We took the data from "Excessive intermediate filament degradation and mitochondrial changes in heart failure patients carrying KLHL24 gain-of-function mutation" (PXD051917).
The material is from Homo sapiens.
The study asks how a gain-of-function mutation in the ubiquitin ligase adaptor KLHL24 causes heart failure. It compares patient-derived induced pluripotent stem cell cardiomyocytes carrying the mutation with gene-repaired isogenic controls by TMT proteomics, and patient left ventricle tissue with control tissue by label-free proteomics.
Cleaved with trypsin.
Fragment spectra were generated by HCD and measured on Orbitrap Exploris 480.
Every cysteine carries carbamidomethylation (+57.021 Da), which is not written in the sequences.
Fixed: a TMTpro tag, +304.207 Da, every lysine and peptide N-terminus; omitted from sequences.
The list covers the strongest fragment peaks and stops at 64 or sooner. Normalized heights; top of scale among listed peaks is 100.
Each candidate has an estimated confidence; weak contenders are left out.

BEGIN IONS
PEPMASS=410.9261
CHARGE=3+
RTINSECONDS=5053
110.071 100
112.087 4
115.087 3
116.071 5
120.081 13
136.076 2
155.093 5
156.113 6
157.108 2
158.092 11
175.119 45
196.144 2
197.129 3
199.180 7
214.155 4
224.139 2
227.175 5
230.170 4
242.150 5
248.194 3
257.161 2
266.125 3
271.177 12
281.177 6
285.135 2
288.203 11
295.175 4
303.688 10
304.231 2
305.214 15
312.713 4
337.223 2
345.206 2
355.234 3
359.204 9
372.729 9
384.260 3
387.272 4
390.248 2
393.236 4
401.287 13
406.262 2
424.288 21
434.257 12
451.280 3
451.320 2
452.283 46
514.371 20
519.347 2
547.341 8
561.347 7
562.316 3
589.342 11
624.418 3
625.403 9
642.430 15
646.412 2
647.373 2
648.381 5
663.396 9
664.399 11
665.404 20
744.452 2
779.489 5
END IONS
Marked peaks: y1 +R = 175.119 | y2 +L = 288.203 | y3 +I = 401.287 | y4 +L = 514.371 | y5 +Q = 642.430 | y6 +H = 779.489 | y6²⁺ = 390.248 | b1 +F = 452.283 | b2 +H = 589.342 | b2²⁺ = 295.175 | b3²⁺ +Q = 359.204 | y1-H2O = 157.108 | y1-NH3 = 158.092 | y2-NH3 = 271.177 | y3-NH3 = 384.260 | y5-NH3 = 625.403 | a1 = 424.288 | a2 = 561.347 | int LI-CO = 199.180 | int QL-CO = 214.155 | int LI = 227.175 | int QL = 242.150 | int HQ = 266.125 | int QLI = 355.234 | imm(H) = 110.071 | imm(R-NH3) = 112.087 | imm(F) = 120.081 | intact tag = 305.214
Candidate: FHQLILR [very high, 99%]
Chemical formula: C52[13C]7H96N14[15N]2O12 | Theoretical neutral mass: 1229.7569 Da | Error: -0.4 ppm | Intensity explained: 71% | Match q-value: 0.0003 | Protein: Ras-related protein M-Ras (MRAS, O14807) | Species: Homo sapiens | Neutral mass: 1229.756 Da